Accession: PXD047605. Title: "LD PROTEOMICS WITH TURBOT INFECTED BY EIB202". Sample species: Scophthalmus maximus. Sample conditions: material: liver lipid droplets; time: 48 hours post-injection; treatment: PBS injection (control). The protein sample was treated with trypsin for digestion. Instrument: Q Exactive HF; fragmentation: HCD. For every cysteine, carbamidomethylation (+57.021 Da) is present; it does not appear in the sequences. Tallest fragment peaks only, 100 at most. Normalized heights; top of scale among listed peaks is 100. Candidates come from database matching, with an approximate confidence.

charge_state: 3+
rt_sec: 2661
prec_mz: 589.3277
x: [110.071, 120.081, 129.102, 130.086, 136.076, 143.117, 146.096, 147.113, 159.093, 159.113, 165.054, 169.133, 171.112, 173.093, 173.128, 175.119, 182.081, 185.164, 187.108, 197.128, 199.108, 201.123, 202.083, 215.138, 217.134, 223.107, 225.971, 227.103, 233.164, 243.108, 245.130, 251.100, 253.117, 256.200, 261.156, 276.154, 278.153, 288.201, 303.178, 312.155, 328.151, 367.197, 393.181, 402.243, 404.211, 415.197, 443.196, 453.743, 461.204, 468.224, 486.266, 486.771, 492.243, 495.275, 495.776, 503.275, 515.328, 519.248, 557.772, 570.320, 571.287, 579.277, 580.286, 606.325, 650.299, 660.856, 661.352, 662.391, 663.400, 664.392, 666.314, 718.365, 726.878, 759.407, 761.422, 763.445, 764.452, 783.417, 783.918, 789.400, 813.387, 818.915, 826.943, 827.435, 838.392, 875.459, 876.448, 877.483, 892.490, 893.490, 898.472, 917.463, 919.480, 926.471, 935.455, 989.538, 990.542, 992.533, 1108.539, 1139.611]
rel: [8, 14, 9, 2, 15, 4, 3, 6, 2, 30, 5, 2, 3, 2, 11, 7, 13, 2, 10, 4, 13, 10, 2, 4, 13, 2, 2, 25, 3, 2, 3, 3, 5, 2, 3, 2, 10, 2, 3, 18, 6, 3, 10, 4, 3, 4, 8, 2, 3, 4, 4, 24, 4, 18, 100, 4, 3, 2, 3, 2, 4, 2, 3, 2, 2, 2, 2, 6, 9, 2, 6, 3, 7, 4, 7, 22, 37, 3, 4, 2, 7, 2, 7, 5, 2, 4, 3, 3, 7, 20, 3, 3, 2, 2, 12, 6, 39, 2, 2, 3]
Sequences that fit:
1) ISINQALQHPFIQEK, 90%
PTMs: none
Error: +5.1 ppm
Matched intensity: 15%
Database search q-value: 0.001
Precursor neutral mass: 1764.961 Da
Matched peaks: 120.081: immonium F, 173.128: a2, 201.123: b2, 129.102: y1-H2O, 110.071: immonium H, 726.878: y12++, 826.943: y14++, 761.422: y6, 147.113: y1, 783.918: y13++ iso1, 503.275: b9++, 783.417: y13++, 1139.611: y9, 898.472: y7, 404.211: y3, 718.365: y12-NH3++, 661.352: y11-NH3++, 570.320: y9++, 660.856: y11-H2O++, 130.086: y1-NH3, 276.154: y2
Likely co-fragmented peptide: YSIFFTDQR, 2+, precursor 588.79. Ions: 175.119: y1, 251.100: b2, 303.178: y2, 519.248: y4, 666.314: y5, 813.387: y6, 926.471: y7